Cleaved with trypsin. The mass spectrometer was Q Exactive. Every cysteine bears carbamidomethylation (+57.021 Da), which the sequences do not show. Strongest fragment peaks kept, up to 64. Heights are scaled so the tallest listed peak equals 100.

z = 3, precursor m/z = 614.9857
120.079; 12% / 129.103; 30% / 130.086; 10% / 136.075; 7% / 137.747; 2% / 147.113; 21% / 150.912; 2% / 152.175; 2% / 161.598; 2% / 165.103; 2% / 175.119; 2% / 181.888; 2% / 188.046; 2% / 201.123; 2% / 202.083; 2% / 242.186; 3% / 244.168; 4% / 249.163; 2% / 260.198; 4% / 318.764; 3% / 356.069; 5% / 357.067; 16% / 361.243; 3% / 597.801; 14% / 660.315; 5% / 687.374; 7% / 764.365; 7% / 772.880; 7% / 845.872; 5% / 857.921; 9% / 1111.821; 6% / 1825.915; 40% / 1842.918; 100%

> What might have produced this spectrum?
#1 KGISEKDFNHYYTLK 99%

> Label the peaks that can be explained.
imm. F at 120.079 | y1-H2O+ at 129.103 | y1-NH3+ at 130.086 | imm. Y at 136.075 | y1+ at 147.113 | y2-H2O+ at 242.186 | y2+ at 260.198 | y3+ at 361.243 | b11++ at 660.315 | y5+ at 687.374 | y12-NH3++ at 764.365 | y12++ at 772.880 | y14++ at 857.921

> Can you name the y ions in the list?
y1, y2, y3, y5, y12 and y14.